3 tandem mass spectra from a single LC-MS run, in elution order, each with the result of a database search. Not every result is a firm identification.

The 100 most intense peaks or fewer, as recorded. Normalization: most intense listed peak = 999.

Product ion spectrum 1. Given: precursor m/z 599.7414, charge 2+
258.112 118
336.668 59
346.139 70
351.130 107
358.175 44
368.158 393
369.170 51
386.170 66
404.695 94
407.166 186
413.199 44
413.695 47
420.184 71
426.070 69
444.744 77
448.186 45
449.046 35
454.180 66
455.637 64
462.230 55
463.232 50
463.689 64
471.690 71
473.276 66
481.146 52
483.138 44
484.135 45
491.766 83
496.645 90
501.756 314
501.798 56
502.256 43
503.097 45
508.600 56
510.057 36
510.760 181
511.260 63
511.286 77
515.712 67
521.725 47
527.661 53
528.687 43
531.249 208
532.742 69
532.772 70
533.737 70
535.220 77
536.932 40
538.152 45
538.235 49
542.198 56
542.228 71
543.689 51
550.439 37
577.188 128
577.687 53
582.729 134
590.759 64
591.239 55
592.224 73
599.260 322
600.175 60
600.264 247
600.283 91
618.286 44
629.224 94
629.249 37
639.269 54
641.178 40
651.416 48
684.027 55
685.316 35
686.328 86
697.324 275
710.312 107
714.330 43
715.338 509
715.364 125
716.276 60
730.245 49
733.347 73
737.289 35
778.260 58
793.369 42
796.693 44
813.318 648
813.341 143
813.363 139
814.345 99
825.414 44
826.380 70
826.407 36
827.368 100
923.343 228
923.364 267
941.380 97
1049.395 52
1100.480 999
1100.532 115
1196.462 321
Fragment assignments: 542.198: y4; 629.224: y5 +S; 716.276: y6 +S; 813.318: y7 +P; 407.166: y7 2+; 941.380: y8 +Q; 535.220: y9 2+ +Q; 258.112: b2 +EQ; 386.170: b3 +Q; 531.249: y5-H3PO4; 618.286: y6-H3PO4; 715.338: y7-H3PO4; 923.364: y8-H2O; 368.158: b3-H2O; 639.269: b6-H2O; 710.312: b7-H2O; 358.175: a3; 591.239: precursor-NH3 2+
Possible sequences: {"EQQPSSAS(ph)ER": "possible, 60%", "EQQPSS(ph)ASER": "unlikely, 35%"}
The fragments leave the site open.

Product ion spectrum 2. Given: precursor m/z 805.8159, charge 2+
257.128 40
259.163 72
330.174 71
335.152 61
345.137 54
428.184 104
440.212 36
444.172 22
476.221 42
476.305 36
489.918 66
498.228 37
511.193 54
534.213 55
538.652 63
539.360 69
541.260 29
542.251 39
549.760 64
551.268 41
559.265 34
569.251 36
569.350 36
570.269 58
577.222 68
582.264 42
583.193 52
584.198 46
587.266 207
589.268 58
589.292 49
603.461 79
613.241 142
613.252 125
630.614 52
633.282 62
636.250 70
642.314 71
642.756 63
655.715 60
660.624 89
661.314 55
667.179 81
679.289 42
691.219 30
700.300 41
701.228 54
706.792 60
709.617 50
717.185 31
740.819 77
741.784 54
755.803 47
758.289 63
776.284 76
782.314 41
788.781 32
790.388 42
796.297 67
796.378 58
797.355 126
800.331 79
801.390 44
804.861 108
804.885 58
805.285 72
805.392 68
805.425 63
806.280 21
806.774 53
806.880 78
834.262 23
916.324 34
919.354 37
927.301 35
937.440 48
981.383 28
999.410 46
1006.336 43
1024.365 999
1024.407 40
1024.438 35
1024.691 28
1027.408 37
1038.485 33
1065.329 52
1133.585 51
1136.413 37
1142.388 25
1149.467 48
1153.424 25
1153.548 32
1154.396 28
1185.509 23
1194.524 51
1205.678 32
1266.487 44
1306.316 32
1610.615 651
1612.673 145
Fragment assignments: 335.152: y2 +C(cam)R; 613.241: y4 +YD; 927.301: y6 +AY(ph); 1024.365: y7 +P; 1153.424: y8 +E; 1266.487: y9 +L; 741.784: y11 2+ +ES; 345.137: b4; 587.266: b6 +LE; 1006.336: y7-H2O; 440.212: b5-H2O; 569.251: b6-H2O; 1610.615: precursor
Possible sequences: {"AGESLEPAY(ph)YDC(cam)R": "confident, 98%"}

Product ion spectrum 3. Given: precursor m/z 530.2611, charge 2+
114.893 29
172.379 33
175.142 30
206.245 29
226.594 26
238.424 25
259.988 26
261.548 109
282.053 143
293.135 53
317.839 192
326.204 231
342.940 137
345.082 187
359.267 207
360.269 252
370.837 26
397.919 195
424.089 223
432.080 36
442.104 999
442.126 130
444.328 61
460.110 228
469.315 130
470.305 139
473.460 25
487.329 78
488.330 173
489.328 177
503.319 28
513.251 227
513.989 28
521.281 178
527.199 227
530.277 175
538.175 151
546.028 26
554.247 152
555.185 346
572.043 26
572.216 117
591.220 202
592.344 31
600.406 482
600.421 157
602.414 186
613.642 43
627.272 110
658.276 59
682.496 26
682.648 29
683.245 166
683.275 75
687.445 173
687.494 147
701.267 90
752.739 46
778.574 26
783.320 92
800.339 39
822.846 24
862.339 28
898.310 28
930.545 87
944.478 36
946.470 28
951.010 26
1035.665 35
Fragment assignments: 359.267: y3 +VLK; 487.329: y4 +Q; 600.406: y5 +L; 687.445: y6 +S; 460.110: b3 +EY(ph)S; 701.267: b5 +LQ; 800.339: b6 +V; 469.315: y4-H2O; 470.305: y4-NH3; 442.104: b3-H2O; 555.185: b4-H2O; 683.245: b5-H2O; 345.082: a2; 572.216: internal Y(ph)SLQ
Possible sequences: {"EY(ph)SLQVLK": "confident, 99%"}

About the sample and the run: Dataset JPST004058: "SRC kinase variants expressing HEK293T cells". The analysed material came from Homo sapiens. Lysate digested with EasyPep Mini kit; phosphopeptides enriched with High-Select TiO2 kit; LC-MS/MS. Recorded for this sample: strain: HEK293T; material: cell lysate; extract: TiO2 phosphopeptide enrichment. Proteolysis: trypsin.